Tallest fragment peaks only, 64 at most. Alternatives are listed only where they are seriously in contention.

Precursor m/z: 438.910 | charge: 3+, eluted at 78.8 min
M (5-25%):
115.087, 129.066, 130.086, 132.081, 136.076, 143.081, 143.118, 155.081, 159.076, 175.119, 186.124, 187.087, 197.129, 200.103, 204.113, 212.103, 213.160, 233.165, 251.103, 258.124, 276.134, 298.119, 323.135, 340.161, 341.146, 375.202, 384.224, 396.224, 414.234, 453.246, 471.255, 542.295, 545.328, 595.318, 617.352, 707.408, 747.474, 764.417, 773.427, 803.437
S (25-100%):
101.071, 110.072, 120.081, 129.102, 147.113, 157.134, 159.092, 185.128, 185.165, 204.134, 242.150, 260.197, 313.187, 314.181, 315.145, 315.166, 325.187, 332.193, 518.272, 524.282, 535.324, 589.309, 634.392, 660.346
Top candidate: ALQASALAAWQGK
Reliability: 0.90
Alternative assignments: QALQTIEEARR, 0.05
Another sequence also explains some of the peaks.
PTMs: none
Formula: C59H95N17O17
Monoisotopic mass: 1313.7092 Da
Matched intensity: 61%
Backbone bonds with an ion: 11 of 12
Precursor neutral mass: 1313.708 Da
Order not fixed by the main ion series: A1-L2
Interpreted peaks, taking the likeliest candidate: immonium Q = 101.071, AA-28 internal = 115.087, y1-18 = 129.102, y1-17 = 130.086, AA internal = 143.081, y1 = 147.113, a2 = 157.134, AS internal = 159.076, immonium W = 159.092, b2 = 185.128, y2-18 = 186.124, QA internal = 200.103, y2 = 204.134, LQ internal = 242.150, AW internal = 258.124, b3 = 313.187, y3-18 = 314.181, WQ internal = 315.145, y3-17 = 315.166, y3 = 332.193, b4 = 384.224, b5-18 = 453.246, b5 = 471.255, y4 = 518.272, b6-18 = 524.282, b6 = 542.295, y5 = 589.309, y6 = 660.346, y7 = 773.427

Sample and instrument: The sample was sourced from Dicentrarchus labrax. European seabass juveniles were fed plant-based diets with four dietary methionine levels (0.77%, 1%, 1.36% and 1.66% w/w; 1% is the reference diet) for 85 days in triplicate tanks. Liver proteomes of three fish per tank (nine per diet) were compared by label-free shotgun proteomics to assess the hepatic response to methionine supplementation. The sample: material: liver; time: 85 days of feeding. Digested with trypsin. Spectra from Q Exactive.